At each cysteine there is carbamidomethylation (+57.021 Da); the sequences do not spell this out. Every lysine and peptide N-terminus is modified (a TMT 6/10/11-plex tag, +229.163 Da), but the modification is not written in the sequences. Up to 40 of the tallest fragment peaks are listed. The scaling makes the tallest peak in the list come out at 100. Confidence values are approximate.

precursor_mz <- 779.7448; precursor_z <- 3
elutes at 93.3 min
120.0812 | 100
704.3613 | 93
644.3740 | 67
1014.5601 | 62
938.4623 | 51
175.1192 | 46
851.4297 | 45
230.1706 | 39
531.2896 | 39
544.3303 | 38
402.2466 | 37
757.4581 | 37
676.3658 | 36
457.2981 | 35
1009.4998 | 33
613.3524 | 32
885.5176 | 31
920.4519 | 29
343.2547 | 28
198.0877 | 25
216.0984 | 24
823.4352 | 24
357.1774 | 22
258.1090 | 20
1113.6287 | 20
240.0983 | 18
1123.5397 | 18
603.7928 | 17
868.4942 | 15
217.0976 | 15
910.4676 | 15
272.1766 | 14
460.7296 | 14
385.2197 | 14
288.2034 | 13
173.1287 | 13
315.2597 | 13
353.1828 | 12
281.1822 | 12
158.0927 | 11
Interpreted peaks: Imm-F (120.0812); b4 (704.3613); y5 (644.3740); y8 (1014.5601); b6 (938.4623); y1 (175.1192); b5 (851.4297); cleaved tag (230.1706); y4 (531.2896); b3 (544.3303); y3 (402.2466); y6 (757.4581); a4 (676.3658); b2 (457.2981); b7 (1009.4998); y7 (885.5176); b6-H2O (920.4519); b1 (343.2547); int. NT-H2O (198.0877); int. NT (216.0984); a5 (823.4352); int. VEQ (357.1774); int. EQ (258.1090); y9 (1113.6287); int. EQ-H2O (240.0983); b8 (1123.5397); y7-NH3 (868.4942); a6 (910.4676); y3-NH3 (385.2197); y2 (288.2034); a1 (315.2597); y1-NH3 (158.0927)
Likeliest peptide: INSCFSANTVEQIIENLR
Match confidence: 99%
Could also be: -
PTMs: only the fixed ones | Precursor mass error: +5.5 ppm | Explained intensity: 90% | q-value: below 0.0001 | Neutral mass: 2336.213 Da

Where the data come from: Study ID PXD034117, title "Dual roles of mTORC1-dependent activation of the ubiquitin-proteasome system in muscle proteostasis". The sample derives from Mus musculus. The sample: material: skeletal muscle. enzyme=trypsin. Acquired on Q Exactive HF.